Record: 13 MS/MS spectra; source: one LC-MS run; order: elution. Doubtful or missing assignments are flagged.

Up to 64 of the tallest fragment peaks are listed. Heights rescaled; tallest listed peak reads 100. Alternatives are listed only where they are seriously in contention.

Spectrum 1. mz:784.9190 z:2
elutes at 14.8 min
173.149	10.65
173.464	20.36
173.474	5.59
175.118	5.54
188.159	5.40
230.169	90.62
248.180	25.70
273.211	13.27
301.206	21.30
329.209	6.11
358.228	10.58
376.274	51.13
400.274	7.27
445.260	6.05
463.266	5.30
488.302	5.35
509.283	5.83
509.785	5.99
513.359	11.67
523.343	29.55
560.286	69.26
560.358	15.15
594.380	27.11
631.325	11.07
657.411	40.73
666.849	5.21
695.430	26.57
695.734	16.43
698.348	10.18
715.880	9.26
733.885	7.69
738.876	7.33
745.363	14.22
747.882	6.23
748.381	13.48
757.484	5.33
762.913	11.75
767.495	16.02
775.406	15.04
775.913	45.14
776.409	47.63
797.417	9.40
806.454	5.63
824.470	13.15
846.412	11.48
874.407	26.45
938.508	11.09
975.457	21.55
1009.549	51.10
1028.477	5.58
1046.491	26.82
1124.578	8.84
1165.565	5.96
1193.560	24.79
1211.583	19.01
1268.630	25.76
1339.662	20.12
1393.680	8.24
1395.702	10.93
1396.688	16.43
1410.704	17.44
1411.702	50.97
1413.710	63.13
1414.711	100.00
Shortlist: {"[+229.1629]-AGSDANETAFK[+229.1629]": "firm, 99%"}
Modified residues: a TMT 6/10/11-plex tag on the N-terminus and a TMT 6/10/11-plex tag on K11
Elemental formula: C62[13C]8H111N15[15N]2O23
Error: -0.8 ppm
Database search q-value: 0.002
Peak identities: 230.169 tag ion | 273.211 a1 | 301.206 b1 | 358.228 b2 | 376.274 y1 | 445.260 b3 | 523.343 y2 | 560.286 b4 | 594.380 y3 | 631.325 b5 | 695.430 y4 | 745.363 b6 | 775.913 prec-18(2+) | 776.409 prec-17(2+) | 806.454 y5-18 | 824.470 y5 | 846.412 a7 | 874.407 b7 | 938.508 y6 | 975.457 b8 | 1009.549 y7 | 1028.477 b9-18 | 1046.491 b9 | 1124.578 y8 | 1165.565 a10 | 1193.560 b10 | 1268.630 y10

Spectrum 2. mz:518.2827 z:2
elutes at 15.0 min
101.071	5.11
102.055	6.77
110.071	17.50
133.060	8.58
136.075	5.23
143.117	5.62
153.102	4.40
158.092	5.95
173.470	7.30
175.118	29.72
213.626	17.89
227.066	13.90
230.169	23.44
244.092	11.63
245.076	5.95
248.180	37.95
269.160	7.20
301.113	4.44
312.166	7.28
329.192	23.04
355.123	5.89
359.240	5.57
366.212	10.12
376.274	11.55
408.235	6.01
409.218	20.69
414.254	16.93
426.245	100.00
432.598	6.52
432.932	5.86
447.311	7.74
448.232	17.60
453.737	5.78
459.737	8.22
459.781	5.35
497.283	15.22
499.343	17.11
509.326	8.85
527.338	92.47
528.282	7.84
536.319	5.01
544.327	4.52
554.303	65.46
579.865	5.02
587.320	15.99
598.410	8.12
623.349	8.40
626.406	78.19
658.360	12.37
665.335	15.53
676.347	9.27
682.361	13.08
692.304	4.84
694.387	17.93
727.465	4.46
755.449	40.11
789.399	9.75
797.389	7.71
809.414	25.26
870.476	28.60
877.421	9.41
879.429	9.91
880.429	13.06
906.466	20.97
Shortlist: {"[+229.1629]-IEDAMAR isolated at M+1": "fair, 80%"}
Peak identities: 102.055 Imm-E | 158.092 y1-17 | 175.118 y1 | 230.169 tag ion | 448.232 y4 | 587.320 b3 | 658.360 b4 | 692.304 y6 | 789.399 b5

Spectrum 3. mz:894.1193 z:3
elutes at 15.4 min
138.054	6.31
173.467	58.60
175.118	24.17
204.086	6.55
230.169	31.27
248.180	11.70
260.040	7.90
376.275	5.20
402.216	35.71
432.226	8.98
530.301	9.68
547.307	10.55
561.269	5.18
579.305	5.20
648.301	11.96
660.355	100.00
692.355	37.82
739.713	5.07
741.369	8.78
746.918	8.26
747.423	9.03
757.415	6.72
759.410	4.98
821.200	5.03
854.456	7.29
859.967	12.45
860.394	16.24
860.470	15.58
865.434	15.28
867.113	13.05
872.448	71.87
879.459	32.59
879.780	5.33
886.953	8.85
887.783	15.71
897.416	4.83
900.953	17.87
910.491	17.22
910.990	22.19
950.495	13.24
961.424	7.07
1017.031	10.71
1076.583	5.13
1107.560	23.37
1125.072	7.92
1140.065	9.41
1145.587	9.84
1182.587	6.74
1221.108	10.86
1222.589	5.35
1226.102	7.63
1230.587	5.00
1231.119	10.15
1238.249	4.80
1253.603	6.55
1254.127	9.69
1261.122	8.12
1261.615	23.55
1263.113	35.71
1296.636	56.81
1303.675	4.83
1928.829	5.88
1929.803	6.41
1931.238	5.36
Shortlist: {"[+229.1629]-SDESPDTPEGQK[+229.1629]APSMGMK[+229.1629] isolated at M+1": "firm, 99%"}
Modified residues: a TMT 6/10/11-plex tag on the N-terminus, a TMT 6/10/11-plex tag on K12 and a TMT 6/10/11-plex tag on K19
Elemental formula: C104[13C]12H190N25[15N]3O39S2
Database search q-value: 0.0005
Peak identities: 230.169 tag ion | 376.275 y1 | 432.226 b2 | 547.307 y3-17 | 561.269 b3 | 648.301 b4 | 746.918 y10(2+) | 747.423 y10(2+) M+1 | 859.967 y12(2+) | 860.470 y12(2+) M+1 | 865.434 b12(2+) | 879.459 y6 | 887.783 prec-18(3+) | 900.953 b13(2+) | 910.491 y13(2+) | 910.990 y13(2+) M+1 | 950.495 y7 | 961.424 b7

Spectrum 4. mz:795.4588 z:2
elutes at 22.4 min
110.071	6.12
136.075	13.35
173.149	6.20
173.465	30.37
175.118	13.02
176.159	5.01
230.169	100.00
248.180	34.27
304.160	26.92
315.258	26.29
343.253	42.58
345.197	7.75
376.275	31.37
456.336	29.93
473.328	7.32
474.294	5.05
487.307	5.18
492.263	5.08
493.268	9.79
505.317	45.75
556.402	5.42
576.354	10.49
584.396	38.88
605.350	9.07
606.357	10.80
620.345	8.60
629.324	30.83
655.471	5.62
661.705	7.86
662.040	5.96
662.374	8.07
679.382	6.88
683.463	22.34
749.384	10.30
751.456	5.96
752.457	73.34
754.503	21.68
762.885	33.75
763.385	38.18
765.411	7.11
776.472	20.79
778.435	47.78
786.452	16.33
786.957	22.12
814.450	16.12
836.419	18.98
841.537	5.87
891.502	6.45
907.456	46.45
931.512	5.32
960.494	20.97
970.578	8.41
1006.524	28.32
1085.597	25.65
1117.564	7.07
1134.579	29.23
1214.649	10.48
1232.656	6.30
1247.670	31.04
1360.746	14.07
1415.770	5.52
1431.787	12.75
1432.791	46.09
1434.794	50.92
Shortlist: {"[+229.1629]-LLNEN[+0.9840]GITEK[+229.1629]": "firm, 99%"}
Modified residues: a TMT 6/10/11-plex tag on the N-terminus, deamidation on N5 and a TMT 6/10/11-plex tag on K10
Elemental formula: C64[13C]8H122N14[15N]2O23
Error: -3.0 ppm
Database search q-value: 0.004
Peak identities: 230.169 tag ion | 315.258 a1 | 343.253 b1 | 376.275 y1 | 456.336 b2 | 487.307 y2-18 | 505.317 y2 | 606.357 y3 | 776.472 y5 | 786.452 prec-18(2+) | 786.957 prec-17(2+) | 814.450 b5 | 891.502 y6 | 1085.597 b8 | 1117.564 y8-17 | 1134.579 y8 | 1214.649 b9 | 1247.670 y9

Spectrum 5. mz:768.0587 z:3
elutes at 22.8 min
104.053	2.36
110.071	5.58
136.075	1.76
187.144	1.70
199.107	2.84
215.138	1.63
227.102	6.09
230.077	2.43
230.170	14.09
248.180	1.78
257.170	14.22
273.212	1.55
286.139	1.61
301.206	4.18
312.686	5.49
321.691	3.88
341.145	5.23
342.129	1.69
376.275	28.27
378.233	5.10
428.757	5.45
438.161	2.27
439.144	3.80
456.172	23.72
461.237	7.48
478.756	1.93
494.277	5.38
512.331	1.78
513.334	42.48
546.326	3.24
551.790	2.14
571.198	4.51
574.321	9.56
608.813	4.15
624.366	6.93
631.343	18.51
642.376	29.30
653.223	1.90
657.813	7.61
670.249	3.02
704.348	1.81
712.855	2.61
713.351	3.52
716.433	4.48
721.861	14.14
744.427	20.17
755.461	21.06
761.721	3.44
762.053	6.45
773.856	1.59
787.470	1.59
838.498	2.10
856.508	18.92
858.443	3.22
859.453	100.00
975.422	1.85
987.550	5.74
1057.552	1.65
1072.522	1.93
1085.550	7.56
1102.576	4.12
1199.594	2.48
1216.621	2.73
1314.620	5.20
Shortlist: {"[+229.1629]-AC[+57.0215]LGLDPENDMTLEHK[+229.1629] isolated at M+1": "firm, 99%"}
Modified residues: a TMT 6/10/11-plex tag on the N-terminus, carbamidomethylation on C2 and a TMT 6/10/11-plex tag on K16
Elemental formula: C92[13C]8H163N23[15N]2O32S2
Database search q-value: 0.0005
Peak identities: 104.053 Imm-M | 110.071 Imm-H | 187.144 TL-28 internal | 199.107 PE-28 internal | 215.138 TL internal | 227.102 PE internal | 230.077 ND internal | 230.170 tag ion | 257.170 y2(2+) | 273.212 a1 | 286.139 GLD internal | 301.206 b1 | 312.686 y3-18(2+) | 321.691 y3(2+) | 341.145 PEN internal | 342.129 DPE internal | 376.275 y1 | 378.233 y4(2+) | 428.757 y5(2+) | 456.172 DPEN internal | 461.237 b2 | 494.277 y6(2+) | 513.334 y2 | 546.326 a3 | 551.790 y7(2+) | 574.321 b3 | 608.813 y8(2+) | 624.366 y3-18 | 631.343 b4 | 642.376 y3 | 712.855 y10-18(2+) | 713.351 y10-17(2+) | 716.433 a5 | 721.861 y10(2+) | 744.427 b5 | 755.461 y4 | 761.721 prec-18(3+) | 762.053 prec-17(3+) | 838.498 y5-18 | 856.508 y5 | 859.453 b6 | 987.550 y6 | 1057.552 a8 | 1085.550 b8 | 1102.576 y7 | 1199.594 b9 | 1216.621 y8 | 1314.620 b10

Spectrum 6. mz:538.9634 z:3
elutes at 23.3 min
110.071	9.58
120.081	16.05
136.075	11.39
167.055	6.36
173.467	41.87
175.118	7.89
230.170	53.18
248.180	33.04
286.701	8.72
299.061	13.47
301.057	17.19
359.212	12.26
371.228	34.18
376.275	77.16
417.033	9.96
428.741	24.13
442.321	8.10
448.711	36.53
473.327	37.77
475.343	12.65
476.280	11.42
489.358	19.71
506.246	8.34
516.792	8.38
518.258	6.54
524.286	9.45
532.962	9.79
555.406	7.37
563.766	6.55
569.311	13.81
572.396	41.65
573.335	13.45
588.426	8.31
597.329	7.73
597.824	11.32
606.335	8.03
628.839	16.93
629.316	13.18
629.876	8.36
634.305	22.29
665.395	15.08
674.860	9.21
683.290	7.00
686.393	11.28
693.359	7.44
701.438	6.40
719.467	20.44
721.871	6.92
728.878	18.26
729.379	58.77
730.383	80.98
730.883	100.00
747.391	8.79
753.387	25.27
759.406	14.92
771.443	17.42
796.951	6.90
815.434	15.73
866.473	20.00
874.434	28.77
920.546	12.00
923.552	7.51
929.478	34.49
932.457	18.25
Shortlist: {"[+229.1629]-EIGTEDMVIK[+229.1629] and a sodium ion in place of a proton (+21.982 Da), position not fixed by the fragments": "good, 90%"}
Peak identities: 230.170 tag ion | 359.212 b1 | 376.275 y1 | 428.741 y5(2+) | 489.358 y2 | 532.962 prec-18(3+) | 588.426 y3 | 628.839 y9(2+) | 719.467 y4 | 759.406 b5

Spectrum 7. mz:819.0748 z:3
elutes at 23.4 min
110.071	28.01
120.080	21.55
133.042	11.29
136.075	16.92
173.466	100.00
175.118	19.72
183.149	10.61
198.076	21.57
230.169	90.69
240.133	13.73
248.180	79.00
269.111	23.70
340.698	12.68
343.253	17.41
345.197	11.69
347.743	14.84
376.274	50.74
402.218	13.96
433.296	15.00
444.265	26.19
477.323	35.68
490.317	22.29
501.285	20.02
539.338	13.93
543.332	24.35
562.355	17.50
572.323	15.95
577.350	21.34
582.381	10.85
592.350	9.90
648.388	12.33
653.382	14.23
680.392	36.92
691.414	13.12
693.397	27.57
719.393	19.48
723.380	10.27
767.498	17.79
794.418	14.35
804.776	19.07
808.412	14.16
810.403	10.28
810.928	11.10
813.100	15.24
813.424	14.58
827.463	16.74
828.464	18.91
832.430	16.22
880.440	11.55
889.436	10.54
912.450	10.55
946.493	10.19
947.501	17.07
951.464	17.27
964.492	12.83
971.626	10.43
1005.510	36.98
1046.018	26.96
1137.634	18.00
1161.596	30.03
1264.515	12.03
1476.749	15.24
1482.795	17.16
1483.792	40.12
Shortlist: {"[+229.1629]-VDVHFPSC[+57.0215]YNPNAGLTNYR isolated at M+2": "fair, 75%"}
Peak identities: 110.071 Imm-H | 120.080 Imm-F | 133.042 Imm-C(cam) | 136.075 Imm-Y | 175.118 y1 | 230.169 tag ion | 340.698 b4(2+) | 444.265 b2 | 543.332 b3 | 680.392 b4 | 723.380 y6 | 794.418 y7 | 827.463 b5 | 828.464 b5 M+1 | 1005.510 y9

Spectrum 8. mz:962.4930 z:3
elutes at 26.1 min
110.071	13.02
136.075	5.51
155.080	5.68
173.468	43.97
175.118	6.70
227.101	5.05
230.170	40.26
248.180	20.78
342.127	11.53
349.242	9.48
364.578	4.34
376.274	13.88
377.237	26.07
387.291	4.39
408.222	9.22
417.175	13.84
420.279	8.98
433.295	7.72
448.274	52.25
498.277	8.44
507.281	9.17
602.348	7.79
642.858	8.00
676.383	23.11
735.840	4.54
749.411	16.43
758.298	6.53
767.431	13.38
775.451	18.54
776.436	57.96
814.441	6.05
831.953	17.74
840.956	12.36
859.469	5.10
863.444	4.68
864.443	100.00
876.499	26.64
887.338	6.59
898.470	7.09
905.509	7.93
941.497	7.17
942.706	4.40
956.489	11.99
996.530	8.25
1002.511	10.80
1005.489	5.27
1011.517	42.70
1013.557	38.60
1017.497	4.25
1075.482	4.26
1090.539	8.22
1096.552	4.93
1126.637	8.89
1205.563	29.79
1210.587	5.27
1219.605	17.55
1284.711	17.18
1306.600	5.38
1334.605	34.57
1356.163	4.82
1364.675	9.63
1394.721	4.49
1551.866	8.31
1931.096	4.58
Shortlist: {"[+229.1629]-FAPGFDPEDEPGLGTIHTVNE[+57.0215]K[+229.1629]": "fair, 75%"}
Peak identities: 110.071 Imm-H | 155.080 PG internal | 227.101 PE internal | 230.170 tag ion | 342.127 DPE internal | 349.242 a1 | 376.274 y1 | 377.237 b1 | 417.175 PGFD internal | 420.279 a2 | 448.274 b2 | 498.277 y6-18(2+) | 507.281 y6(2+) | 602.348 b4 | 642.858 y9(2+) | 676.383 y3 | 749.411 b5 | 767.431 y12-18(2+) | 775.451 y4 | 776.436 y12(2+) | 831.953 y13-18(2+) | 840.956 y13(2+) | 859.469 y5-17 | 864.443 b6 | 876.499 y5 | 898.470 y14(2+) | 956.489 prec-18(3+) | 996.530 y6-17 | 1002.511 y16-18(2+) | 1005.489 b17(2+) | 1011.517 y16(2+) | 1013.557 y6 | 1090.539 b8 | 1096.552 b19-18(2+) | 1126.637 y7 | 1205.563 b9 | 1210.587 y20-18(2+) | 1219.605 y20(2+) | 1284.711 y9 | 1334.605 b10 | 1551.866 y12

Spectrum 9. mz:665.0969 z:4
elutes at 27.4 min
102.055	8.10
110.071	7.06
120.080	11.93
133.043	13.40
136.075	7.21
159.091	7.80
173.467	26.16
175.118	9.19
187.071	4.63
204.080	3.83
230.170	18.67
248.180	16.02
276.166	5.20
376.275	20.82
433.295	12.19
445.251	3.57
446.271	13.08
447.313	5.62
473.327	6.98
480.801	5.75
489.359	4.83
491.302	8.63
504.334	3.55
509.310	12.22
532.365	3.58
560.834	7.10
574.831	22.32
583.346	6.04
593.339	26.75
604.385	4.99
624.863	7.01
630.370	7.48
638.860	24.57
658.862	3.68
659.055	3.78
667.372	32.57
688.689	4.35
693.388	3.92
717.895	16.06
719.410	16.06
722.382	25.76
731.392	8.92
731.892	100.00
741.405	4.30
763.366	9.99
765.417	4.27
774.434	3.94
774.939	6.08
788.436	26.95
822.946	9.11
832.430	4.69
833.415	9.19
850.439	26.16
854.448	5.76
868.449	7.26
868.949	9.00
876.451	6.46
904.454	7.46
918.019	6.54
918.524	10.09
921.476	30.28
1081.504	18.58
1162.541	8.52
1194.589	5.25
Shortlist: {"[+229.1629]-K[+229.1629]ELMGMQGELC[+57.0215]AQEFGLTR isolated at M+1": "firm, 99%"}
Modified residues: a TMT 6/10/11-plex tag on the N-terminus, a TMT 6/10/11-plex tag on K1 and carbamidomethylation on C11
Elemental formula: C108[13C]8H192N28[15N]2O34S3
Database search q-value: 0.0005
Peak identities: 102.055 Imm-E | 120.080 Imm-F | 133.043 Imm-C(cam) | 175.118 y1 | 187.071 GE internal | 230.170 tag ion | 276.166 y2 | 446.271 y4 | 480.801 b4(2+) | 509.310 b5(2+) | 574.831 b6(2+) | 593.339 y5 | 638.860 b7(2+) | 658.862 b8-17(2+) | 667.372 b8(2+) | 722.382 y6 | 731.892 b9(2+) | 788.436 b10(2+) | 832.430 y7-18 | 833.415 y7-17 | 850.439 y7 | 868.449 b11(2+) | 868.949 b11(2+) M+1 | 904.454 y8-17 | 921.476 y8 | 1081.504 y9 | 1194.589 y10

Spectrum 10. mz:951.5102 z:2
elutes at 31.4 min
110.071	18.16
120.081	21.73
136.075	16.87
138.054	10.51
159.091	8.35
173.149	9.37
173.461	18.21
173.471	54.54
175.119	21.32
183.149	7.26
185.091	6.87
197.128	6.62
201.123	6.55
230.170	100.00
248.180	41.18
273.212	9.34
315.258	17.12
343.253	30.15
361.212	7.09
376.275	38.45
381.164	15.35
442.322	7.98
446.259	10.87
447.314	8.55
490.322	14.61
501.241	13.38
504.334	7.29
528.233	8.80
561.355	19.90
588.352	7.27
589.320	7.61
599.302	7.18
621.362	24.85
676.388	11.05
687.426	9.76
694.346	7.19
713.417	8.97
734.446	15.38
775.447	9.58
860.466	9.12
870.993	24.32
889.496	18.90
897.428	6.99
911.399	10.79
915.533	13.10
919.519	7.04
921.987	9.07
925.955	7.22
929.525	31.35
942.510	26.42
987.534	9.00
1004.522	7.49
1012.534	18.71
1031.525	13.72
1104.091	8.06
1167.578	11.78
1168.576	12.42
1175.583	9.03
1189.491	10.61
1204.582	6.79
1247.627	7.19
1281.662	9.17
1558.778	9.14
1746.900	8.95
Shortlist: {"[+229.1629]-IFMLYDAQEGQK[+229.1629] isolated at M+1": "firm, 99%"}
Modified residues: a TMT 6/10/11-plex tag on the N-terminus and a TMT 6/10/11-plex tag on K12
Elemental formula: C81[13C]8H139N17[15N]2O24S
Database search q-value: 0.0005
Peak identities: 120.081 Imm-F | 136.075 Imm-Y | 230.170 tag ion | 315.258 a1 | 343.253 b1 | 376.275 y1 | 490.322 b2 | 504.334 y2 | 561.355 y3 | 621.362 b3 | 734.446 b4 | 889.496 y6 | 1004.522 y7 | 1012.534 b6 | 1167.578 y8 | 1168.576 y8 M+1 | 1558.778 y11

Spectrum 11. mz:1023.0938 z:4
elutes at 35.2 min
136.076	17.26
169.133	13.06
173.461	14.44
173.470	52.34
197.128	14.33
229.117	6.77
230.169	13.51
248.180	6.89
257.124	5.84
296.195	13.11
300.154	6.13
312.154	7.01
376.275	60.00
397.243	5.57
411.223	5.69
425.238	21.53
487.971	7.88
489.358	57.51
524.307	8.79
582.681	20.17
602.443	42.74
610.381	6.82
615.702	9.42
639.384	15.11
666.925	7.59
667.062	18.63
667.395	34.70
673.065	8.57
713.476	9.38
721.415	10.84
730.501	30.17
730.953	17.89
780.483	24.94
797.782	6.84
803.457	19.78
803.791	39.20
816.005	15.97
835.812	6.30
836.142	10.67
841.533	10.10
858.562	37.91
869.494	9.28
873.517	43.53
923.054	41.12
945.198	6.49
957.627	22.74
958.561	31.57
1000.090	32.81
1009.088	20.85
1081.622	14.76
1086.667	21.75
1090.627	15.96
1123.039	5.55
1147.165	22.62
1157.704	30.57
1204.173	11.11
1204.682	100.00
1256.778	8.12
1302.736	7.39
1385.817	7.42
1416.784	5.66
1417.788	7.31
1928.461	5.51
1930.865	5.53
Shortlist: {"[+229.1629]-GPIK[+229.1629]HEVIQVADVATYLDPVVEVAEVQQIIK[+229.1629] isolated at M+1": "firm, 99%"}
Modified residues: a TMT 6/10/11-plex tag on the N-terminus, a TMT 6/10/11-plex tag on K4 and a TMT 6/10/11-plex tag on K31
Elemental formula: C179[13C]12H314N41[15N]3O53
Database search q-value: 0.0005
Peak identities: 136.076 Imm-Y | 169.133 PV-28 internal | 197.128 PV internal | 229.117 EV internal | 230.169 tag ion | 257.124 QQ internal | 296.195 PVV internal | 300.154 EVA internal | 312.154 DPV internal | 376.275 y1 | 411.223 DPVV internal | 425.238 LDPV internal | 489.358 y2 | 524.307 PVVEV internal | 582.681 b12(3+) | 602.443 y3 | 610.381 b7(2+) | 615.702 b13(3+) | 639.384 b14(3+) | 666.925 b8(2+) | 673.065 b15(3+) | 713.476 y4-17 | 730.501 y4 | 730.953 b9(2+) | 780.483 b10(2+) | 803.457 b18(3+) | 803.791 b18(3+) M+1 | 816.005 b11(2+) | 835.812 b19(3+) | 836.142 b19(3+) M+1 | 841.533 y5-17 | 858.562 y5 | 873.517 b12(2+) | 923.054 b13(2+) | 957.627 y6 | 958.561 b14(2+) | 1000.090 b15-18(2+) | 1009.088 b15(2+) | 1081.622 b16-18(2+) | 1086.667 y7 | 1090.627 b16(2+) | 1147.165 b17(2+) | 1157.704 y8 | 1204.682 b18(2+) | 1256.778 y9 | 1302.736 b20(2+) | 1385.817 y10 | 1416.784 b22(2+)

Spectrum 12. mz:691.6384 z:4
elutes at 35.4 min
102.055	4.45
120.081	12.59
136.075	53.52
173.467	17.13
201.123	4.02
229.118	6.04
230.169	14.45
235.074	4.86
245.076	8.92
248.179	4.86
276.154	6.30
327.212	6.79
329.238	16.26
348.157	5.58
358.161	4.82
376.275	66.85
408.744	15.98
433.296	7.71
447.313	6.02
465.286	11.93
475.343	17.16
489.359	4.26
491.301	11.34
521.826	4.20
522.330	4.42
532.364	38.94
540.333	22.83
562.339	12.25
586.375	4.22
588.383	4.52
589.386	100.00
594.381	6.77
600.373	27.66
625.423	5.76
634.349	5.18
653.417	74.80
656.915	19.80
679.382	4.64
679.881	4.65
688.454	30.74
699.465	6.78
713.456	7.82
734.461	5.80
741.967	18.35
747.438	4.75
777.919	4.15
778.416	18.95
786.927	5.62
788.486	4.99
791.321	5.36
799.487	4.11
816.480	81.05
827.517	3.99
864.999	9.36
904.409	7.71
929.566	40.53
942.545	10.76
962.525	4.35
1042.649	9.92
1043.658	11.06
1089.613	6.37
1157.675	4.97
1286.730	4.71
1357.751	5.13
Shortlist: {"[+229.1629]-VPNLYIIDEAQSM[+15.9949]LLEVGGVK[+229.1629] isolated at M+1": "firm, 98%"}
Modified residues: a TMT 6/10/11-plex tag on the N-terminus, oxidation on M13 and a TMT 6/10/11-plex tag on K21
Elemental formula: C119[13C]8H210N26[15N]2O37S
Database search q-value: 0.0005
Peak identities: 102.055 Imm-E | 136.075 Imm-Y | 201.123 ID-28 internal | 229.118 ID internal | 230.169 tag ion | 235.074 SM[+15.9949] internal | 245.076 DE internal | 329.238 b1 | 348.157 SM[+15.9949]L internal | 358.161 IDE internal | 376.275 y1 | 475.343 y2 | 532.364 y3 | 540.333 b3 | 589.386 y4 | 625.423 a4 | 653.417 b4 | 688.454 y5 | 788.486 a5 | 799.487 y6-18 | 816.480 b5 | 929.566 b6 | 1042.649 b7 | 1043.658 y8 | 1157.675 b8 | 1357.751 b10

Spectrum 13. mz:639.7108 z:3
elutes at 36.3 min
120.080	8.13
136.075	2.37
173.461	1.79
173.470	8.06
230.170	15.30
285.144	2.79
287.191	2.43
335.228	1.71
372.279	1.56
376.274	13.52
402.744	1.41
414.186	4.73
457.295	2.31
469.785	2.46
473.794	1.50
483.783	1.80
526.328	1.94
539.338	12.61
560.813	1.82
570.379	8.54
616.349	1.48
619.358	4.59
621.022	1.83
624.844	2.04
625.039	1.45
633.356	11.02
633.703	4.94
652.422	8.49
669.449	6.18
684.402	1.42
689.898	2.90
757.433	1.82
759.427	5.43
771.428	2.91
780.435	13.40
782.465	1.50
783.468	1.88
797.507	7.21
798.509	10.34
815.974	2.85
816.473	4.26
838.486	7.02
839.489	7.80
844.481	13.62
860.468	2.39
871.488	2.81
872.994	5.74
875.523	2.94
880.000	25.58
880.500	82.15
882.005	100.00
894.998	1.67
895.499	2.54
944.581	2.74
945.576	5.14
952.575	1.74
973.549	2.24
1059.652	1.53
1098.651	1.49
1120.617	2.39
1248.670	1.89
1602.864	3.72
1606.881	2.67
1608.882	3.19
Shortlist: {"[+229.1629]-GLGLVQFIGELYK[+229.1629] plus a sodium ion in place of a proton (+21.982 Da), site not determined": "good, 90%"}
Peak identities: 120.080 Imm-F | 136.075 Imm-Y | 230.170 tag ion | 287.191 b1 | 372.279 a2 | 376.274 y1 | 457.295 b3 | 539.338 y2 | 560.813 y7(2+) | 570.379 b4 | 624.844 y8(2+) | 633.703 prec-18(3+) | 652.422 y3 | 669.449 b5 | 759.427 y11(2+) | 797.507 b6 | 815.974 y12(2+) | 816.473 y12(2+) M+1 | 860.468 y5 | 944.581 b7 | 973.549 y6 | 1120.617 y7 | 1248.670 y8

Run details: The biological source of the sample is Thermochaetoides thermophila. The sample: strain: CGMCC 3.17990; material: mycelium; medium: CCM medium; time: 3 days growth; temperature: 30, 50 and 55 °C mixed in one TMT set; fraction: 9. Protease used: trypsin. The spectra come from Q Exactive Plus, and fragmentation was by HCD.